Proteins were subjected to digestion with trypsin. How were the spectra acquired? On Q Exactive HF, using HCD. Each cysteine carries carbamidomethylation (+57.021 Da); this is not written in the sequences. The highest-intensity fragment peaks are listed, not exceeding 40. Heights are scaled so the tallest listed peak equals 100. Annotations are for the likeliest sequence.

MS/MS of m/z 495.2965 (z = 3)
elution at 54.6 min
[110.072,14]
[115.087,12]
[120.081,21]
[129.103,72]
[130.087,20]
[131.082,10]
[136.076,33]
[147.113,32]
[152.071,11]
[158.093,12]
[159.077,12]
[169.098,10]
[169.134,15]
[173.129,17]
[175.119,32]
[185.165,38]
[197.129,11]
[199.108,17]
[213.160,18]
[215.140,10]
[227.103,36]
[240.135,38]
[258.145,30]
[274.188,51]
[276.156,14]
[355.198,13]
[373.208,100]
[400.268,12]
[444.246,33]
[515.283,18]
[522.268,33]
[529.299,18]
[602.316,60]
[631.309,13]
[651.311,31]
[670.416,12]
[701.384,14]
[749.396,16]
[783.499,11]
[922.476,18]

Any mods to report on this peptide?
The answer is no.

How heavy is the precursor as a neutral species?
1482.868 Da [(m/z − 1.00728) × 3].

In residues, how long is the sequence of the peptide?
Length: 14 residues.

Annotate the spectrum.
y1 at 147.113, y2 at 276.156, y3 at 373.208, y4 at 444.246, y5 at 515.283, y5(2+) at 258.145, y6 at 602.316, y7 at 701.384, b2 at 213.160, b6 at 670.416, b7 at 783.499, y1-H2O at 129.103, y1-NH3 at 130.087, y3-H2O at 355.198, a2 at 185.165, SA-CO internal at 131.082, SA internal at 159.077, AP internal at 169.098, TL-H2O internal at 197.129, PE-CO internal at 199.108, TL internal at 215.140, PE internal at 227.103, AAP internal at 240.135

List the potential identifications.
VLEKVTLVSAAPEK - 0.99